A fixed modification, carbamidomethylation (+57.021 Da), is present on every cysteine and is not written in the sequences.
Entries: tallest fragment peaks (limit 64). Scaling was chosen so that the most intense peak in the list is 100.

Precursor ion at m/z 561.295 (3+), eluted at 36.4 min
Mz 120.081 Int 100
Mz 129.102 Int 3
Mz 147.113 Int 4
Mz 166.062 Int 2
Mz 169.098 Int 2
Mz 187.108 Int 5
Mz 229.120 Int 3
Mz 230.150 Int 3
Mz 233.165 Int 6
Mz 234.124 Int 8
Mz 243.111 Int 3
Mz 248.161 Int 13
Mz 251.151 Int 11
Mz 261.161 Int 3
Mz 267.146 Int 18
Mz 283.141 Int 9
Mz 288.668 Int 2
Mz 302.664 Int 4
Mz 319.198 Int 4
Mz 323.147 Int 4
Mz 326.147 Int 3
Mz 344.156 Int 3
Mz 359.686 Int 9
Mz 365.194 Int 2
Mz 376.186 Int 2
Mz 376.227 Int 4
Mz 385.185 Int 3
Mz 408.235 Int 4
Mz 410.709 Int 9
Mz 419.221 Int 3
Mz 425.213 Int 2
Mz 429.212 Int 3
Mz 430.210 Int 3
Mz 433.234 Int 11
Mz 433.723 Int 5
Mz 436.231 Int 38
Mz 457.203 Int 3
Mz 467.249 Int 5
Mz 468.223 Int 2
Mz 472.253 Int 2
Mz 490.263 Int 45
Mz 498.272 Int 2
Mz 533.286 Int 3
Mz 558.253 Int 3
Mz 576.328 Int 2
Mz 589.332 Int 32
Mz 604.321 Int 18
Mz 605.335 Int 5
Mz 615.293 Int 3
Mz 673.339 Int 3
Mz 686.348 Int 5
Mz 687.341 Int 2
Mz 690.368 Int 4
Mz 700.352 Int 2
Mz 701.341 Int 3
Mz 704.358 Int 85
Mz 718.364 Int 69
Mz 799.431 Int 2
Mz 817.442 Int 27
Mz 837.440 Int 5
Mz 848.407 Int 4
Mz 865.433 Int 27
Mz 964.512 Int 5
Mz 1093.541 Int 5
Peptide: LHGGAPANFLDVGGGATK - 99%
Monoisotopic mass: 1680.8584 Da
Matched intensity: 88%
Backbone bonds with an ion: 13 of 17
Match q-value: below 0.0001
From protein: Succinate--CoA ligase [ADP-forming] subunit beta (sucC, Q7N6V5)
Protein positions: 278-295
Protein's organism: Photorhabdus laumondii
Neutral mass: 1680.863 Da
Order not shown by the fragments: L1-H2
Explained peaks:
- imm F, 120.081
- y1-H2O, 129.102
- y1, 147.113
- internal AP, 169.098
- internal LD, 229.120
- y2-H2O, 230.150
- internal FL-CO, 233.165
- internal GGGA, 243.111
- y2, 248.161
- b2, 251.151
- internal FL, 261.161
- b6++, 267.146
- internal PAN, 283.141
- b7++, 302.664
- y3, 319.198
- internal HGGA, 323.147
- b8++, 359.686
- b4, 365.194
- internal FLD, 376.186
- a5, 408.235
- internal PANF, 430.210
- b5, 436.231
- y6-H2O, 472.253
- y6, 490.263
- b6, 533.286
- a7, 576.328
- y7, 589.332
- b7, 604.321
- b7 isotope, 605.335
- b15-H2O++, 673.339
- y8-H2O, 686.348
- y8-H2O isotope, 687.341
- a8, 690.368
- b8-H2O, 700.352
- b8-NH3, 701.341
- y8, 704.358
- b8, 718.364
- y9-H2O, 799.431
- y9, 817.442
- a9, 837.440
- b9-NH3, 848.407
- b9, 865.433
- y10, 964.512
- b11, 1093.541

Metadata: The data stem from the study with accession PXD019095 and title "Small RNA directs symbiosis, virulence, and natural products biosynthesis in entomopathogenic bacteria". Sample: Photorhabdus laumondii. For digestion, trypsin was used. Run on Q Exactive.